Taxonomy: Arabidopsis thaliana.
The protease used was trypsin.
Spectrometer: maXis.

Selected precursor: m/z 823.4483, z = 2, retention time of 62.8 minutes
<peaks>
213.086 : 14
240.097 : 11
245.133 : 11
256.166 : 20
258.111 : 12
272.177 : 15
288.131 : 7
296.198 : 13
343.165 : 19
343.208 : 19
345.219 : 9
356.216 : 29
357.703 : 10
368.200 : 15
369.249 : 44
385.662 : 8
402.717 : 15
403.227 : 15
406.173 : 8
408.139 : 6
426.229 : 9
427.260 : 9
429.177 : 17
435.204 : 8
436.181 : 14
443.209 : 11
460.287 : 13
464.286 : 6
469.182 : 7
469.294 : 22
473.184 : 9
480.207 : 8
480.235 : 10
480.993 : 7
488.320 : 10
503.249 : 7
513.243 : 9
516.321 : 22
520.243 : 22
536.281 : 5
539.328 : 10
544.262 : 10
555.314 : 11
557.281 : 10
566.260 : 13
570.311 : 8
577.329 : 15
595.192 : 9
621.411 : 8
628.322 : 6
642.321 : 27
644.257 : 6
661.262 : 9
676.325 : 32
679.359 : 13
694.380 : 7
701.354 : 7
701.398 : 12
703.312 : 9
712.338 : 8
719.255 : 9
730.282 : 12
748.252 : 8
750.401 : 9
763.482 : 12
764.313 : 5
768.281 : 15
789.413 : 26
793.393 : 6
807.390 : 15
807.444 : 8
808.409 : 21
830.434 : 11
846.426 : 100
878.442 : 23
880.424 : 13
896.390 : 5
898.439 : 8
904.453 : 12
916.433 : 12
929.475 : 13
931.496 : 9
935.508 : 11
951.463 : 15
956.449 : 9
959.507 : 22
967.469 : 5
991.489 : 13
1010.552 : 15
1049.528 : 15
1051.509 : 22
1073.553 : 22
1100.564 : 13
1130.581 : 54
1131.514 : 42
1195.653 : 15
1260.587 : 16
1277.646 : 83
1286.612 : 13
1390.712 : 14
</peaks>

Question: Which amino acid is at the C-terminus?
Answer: R (arginine).

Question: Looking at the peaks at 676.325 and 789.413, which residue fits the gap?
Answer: The residue mass of leucine or isoleucine (L/I) is 113.084, which matches the gap of 113.088.

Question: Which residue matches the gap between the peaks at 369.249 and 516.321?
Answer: Taking the difference yields 147.072, in agreement with phenylalanine (F), residue mass 147.068.

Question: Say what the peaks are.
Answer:
ion	m/z
y(3) +GLR	345.219
y(6) +ESD	676.325
y(7) +I	789.413
y(8) +G	846.426
y(9) +L	959.507
y(10) +N	1073.553
y(11) +G	1130.581
y(12) +F	1277.646
y(13) +I	1390.712
b(3) +GVV	256.166
b(4) +I	369.249
b(5) +F	516.321
y(11)-NH3++	557.281
a(5)	488.320

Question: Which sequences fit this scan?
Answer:
- GVVIFGNLGIESDGLR, almost certain

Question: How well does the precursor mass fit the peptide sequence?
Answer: The theoretical m/z is 823.4490, which gives an error of -0.9 ppm.

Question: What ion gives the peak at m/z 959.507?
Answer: The annotation at m/z 959.507 is y(9), which stands for the last 9 residues (LGIESDGLR), charge 1+.

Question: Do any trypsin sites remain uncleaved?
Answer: No missed cleavages.

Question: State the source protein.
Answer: Eukaryotic translation initiation factor 3 subunit A (TIF3A1, Q9LD55), residues 504 to 519; the same sequence is also encoded elsewhere (other genes: 3).